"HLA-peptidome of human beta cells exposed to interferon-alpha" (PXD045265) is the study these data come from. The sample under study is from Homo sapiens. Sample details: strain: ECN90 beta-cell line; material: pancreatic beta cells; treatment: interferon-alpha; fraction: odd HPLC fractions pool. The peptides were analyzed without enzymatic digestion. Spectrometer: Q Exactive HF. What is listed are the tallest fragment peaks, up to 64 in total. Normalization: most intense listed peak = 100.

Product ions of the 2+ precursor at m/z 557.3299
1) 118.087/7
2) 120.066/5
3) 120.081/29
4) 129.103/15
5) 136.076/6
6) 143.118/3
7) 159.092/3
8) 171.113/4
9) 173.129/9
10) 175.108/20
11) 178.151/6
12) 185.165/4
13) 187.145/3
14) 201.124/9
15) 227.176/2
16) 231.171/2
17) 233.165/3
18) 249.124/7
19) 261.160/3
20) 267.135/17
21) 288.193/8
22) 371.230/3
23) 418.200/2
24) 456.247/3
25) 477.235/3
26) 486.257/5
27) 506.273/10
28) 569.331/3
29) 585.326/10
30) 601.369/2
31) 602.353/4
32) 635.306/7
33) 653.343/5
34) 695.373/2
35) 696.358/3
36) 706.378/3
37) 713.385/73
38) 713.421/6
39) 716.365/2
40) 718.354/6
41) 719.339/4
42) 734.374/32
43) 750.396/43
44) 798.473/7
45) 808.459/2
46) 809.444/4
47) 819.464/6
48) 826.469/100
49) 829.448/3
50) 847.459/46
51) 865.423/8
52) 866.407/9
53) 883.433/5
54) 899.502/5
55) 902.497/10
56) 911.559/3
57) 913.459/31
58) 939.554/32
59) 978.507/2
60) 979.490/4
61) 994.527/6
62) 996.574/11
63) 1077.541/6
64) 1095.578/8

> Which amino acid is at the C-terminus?
Valine (V).

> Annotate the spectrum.
mz,ion
118.087,y1
175.108,y2
288.193,y3
371.230,b3
486.257,b4
585.326,b5
713.385,b6
826.469,b7
939.554,b8
996.574,b9
695.373,b6-H2O
696.358,b6-NH3
808.459,b7-H2O
809.444,b7-NH3
798.473,a7
911.559,a8
456.247,internal LDVQ

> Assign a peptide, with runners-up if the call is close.
KELDVQIIGV
Conf.: very high

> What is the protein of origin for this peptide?
Antizyme inhibitor 1 (AZIN1, O14977), residues 185 to 194.

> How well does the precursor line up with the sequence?
The mass error is +1.0 ppm, as the calculated m/z is 557.3293.

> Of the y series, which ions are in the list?
y1, y2 and y3.

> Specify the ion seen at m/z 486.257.
The peak at m/z 486.257 is the ion b4, which here means the first 4 residues (KELD), charge 1+.